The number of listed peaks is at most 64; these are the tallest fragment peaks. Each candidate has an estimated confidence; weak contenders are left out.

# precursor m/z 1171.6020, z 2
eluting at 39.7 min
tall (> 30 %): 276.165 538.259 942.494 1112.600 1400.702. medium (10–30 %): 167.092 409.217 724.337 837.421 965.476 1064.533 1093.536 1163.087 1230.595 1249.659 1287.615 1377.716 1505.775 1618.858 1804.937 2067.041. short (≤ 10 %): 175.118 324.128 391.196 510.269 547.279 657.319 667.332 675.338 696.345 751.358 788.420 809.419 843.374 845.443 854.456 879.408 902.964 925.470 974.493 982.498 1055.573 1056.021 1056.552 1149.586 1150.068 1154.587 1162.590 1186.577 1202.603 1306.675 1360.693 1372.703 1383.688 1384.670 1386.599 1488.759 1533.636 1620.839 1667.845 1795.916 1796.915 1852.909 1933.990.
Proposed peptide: TLH[Carbamidomethyl]EWLQQHGIPGLQGVDTR (weak, 50%) or [Carbamidomethyl]-TLHEWLQQHGIPGLQGVDTR (very weak, 25%)
Explained peaks for the leading candidate:
175.12  y1
276.17  y2
324.13  internal H[Carbamidomethyl]E
391.20  y3
409.22  b3
538.26  b4
547.28  y5
675.34  y6
696.35  a5
724.34  b5
788.42  y7
837.42  b6
845.44  y8
902.96  y16(2+)
925.47  y9-17
942.49  y9
965.48  b7
1055.57  y10
1056.02  y18-17(2+)
1064.53  y18(2+)
1093.54  b8
1112.60  y11
1162.59  prec-18(2+)
1163.09  prec-17(2+)
1202.60  a9
1230.60  b9
1249.66  y12
1287.62  b10
1360.69  y13-17
1372.70  a11
1377.72  y13
1400.70  b11
1488.76  y14-17
1505.78  y14
1618.86  y15
1667.85  b14
1795.92  b15
1796.92  b15 iso1
1804.94  y16
1933.99  y17
2067.04  b18

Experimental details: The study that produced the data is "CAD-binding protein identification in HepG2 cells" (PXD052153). In terms of species, the sample is from Homo sapiens. Sample conditions: strain: HepG2; material: cell lysate; genotype: stable expression of FLAG-tagged CAD; treatment: pull-down with bait FLAG-CAD; extract: anti-FLAG M2 affinity purification, on-bead tryptic digest. Protein cleavage by trypsin. The mass spectrometer used was Q Exactive, with HCD as the fragmentation method.